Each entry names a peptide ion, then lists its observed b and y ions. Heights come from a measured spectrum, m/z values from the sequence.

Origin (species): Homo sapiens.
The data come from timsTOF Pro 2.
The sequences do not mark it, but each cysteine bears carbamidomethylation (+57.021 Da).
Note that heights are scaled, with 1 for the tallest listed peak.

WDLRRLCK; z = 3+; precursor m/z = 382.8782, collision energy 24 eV
480.774: 1.00 (y7(2+))
423.261: 0.58 (y6(2+))
366.719: 0.08 (y5(2+))
364.204: 0.07 (b5(2+))
420.746: 0.06 (b6(2+))
302.114: 0.06 (b2)
500.761: 0.05 (b7(2+))
307.143: 0.05 (y2)
420.228: 0.05 (y3)
288.668: 0.04 (y4(2+))
576.329: 0.04 (y4)
571.299: 0.03 (b4)
732.430: 0.03 (y5)
727.400: 0.03 (b5)
840.484: 0.01 (b6)
1000.515: 0.01 (b7)

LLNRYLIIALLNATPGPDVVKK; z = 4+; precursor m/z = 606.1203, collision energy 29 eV
506.295: 1.00 (y10(2+))
711.919: 0.93 (y14(2+))
470.777: 0.86 (y9(2+))
443.779: 0.76 (b7(2+))
619.859: 0.76 (y12(2+))
840.514: 0.68 (b15(2+))
660.383: 0.67 (b5)
1238.710: 0.65 (y12)
535.840: 0.64 (b9(2+))
497.319: 0.63 (b4)
768.461: 0.61 (y15(2+))
563.317: 0.60 (y11(2+))
420.253: 0.59 (y8(2+))
227.175: 0.56 (b2)
341.218: 0.56 (b3)
886.551: 0.52 (b7)
839.499: 0.50 (y8)
387.237: 0.44 (b6(2+))
1070.672: 0.44 (b9)
940.546: 0.43 (y9)
676.401: 0.41 (y13(2+))
773.467: 0.41 (b6)
1011.583: 0.39 (y10)
999.635: 0.28 (b8)

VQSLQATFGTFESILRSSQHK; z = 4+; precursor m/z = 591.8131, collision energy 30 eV
745.392: 1.00 (y13(2+))
592.823: 0.67 (y10(2+))
666.357: 0.50 (y11(2+))
716.881: 0.44 (y12(2+))
904.968: 0.42 (y16(2+))
528.301: 0.38 (y9(2+))
1069.055: 0.34 (y19(2+))
428.250: 0.32 (b4)
818.926: 0.30 (y14(2+))
627.346: 0.26 (b6)
428.243: 0.25 (y7(2+))
869.450: 0.25 (y15(2+))
968.564: 0.23 (y8)
556.309: 0.23 (b5)
1033.531: 0.21 (b10)
728.394: 0.19 (b7)
1055.596: 0.18 (y9)
932.484: 0.16 (b9)
968.997: 0.15 (y17(2+))
855.480: 0.10 (y7)
1489.776: 0.03 (y13)

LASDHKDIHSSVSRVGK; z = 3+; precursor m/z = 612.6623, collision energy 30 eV
410.238: 1.00 (y8(2+))
535.309: 0.94 (y10(2+))
509.259: 0.88 (b9(2+))
552.775: 0.82 (b10(2+))
725.400: 0.73 (y13(2+))
819.468: 0.67 (y8)
826.429: 0.62 (y15(2+))
880.452: 0.51 (b8)
732.436: 0.50 (y7)
767.392: 0.48 (b14(2+))
767.368: 0.43 (b7)

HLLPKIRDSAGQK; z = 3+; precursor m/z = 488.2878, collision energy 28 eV
606.857: 1.00 (y11(2+))
530.817: 0.49 (b9(2+))
364.234: 0.48 (b3)
550.315: 0.38 (y10(2+))
658.875: 0.37 (b12(2+))
566.335: 0.31 (b10(2+))
487.301: 0.28 (b8(2+))
663.399: 0.28 (y12(2+))
594.846: 0.27 (b11(2+))
275.171: 0.26 (y2)
251.150: 0.21 (b2)
1002.569: 0.20 (y9)
874.474: 0.17 (y8)
589.382: 0.16 (b5)
1099.622: 0.16 (y10)
605.289: 0.13 (y6)
332.193: 0.05 (y3)
761.390: 0.05 (y7)

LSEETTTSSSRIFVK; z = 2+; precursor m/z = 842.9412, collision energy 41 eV
393.250: 1.00 (y3)
836.499: 0.81 (y7)
923.531: 0.81 (y8)
1292.633: 0.81 (b12)
1226.674: 0.74 (y11)
330.166: 0.63 (b3)
1125.626: 0.42 (y10)
459.209: 0.41 (b4)
1439.701: 0.36 (b13)
1024.579: 0.35 (y9)

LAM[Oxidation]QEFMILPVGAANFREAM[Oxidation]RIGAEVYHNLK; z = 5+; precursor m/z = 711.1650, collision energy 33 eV
460.222: 1.00 (b4)
953.489: 0.98 (b17(2+))
867.374: 0.84 (b7)
511.299: 0.82 (y4)
902.473: 0.70 (y7)
975.504: 0.69 (y16(2+))
736.333: 0.63 (b6)
773.430: 0.63 (y6)
980.458: 0.62 (b8)
589.265: 0.60 (b5)
674.362: 0.56 (y5)
1346.685: 0.29 (b12)
1093.542: 0.08 (b9)

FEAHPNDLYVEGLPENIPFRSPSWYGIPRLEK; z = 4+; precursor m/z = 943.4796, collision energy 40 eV
593.780: 1.00 (b10(2+))
642.393: 0.97 (y5)
916.994: 0.86 (y15(2+))
1143.605: 0.85 (y19(2+))
1186.553: 0.85 (b10)
1398.674: 0.82 (b24(2+))
1095.079: 0.74 (y18(2+))
658.301: 0.73 (b11(2+))
686.812: 0.72 (b12(2+))
812.499: 0.72 (y7)
913.423: 0.66 (b16(2+))
1293.179: 0.62 (y22(2+))
1228.658: 0.56 (y21(2+))
924.421: 0.54 (b8)
856.402: 0.49 (b15(2+))
544.246: 0.47 (b9(2+))
1087.484: 0.42 (b9)
485.214: 0.38 (b4)
1485.701: 0.33 (b13)
1372.617: 0.18 (b12)

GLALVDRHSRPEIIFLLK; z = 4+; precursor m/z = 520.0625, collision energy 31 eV
666.363: 1.00 (b12(2+))
242.150: 0.79 (b3)
722.905: 0.77 (b13(2+))
260.197: 0.71 (y2)
676.906: 0.64 (y11(2+))
754.957: 0.62 (y12(2+))
852.981: 0.53 (b15(2+))
373.281: 0.51 (y3)
520.349: 0.50 (y4)
553.315: 0.39 (b10(2+))
569.329: 0.37 (b6)
633.433: 0.34 (y5)
779.447: 0.34 (b14(2+))
260.678: 0.30 (y4(2+))
972.613: 0.28 (y8)
608.377: 0.16 (y10(2+))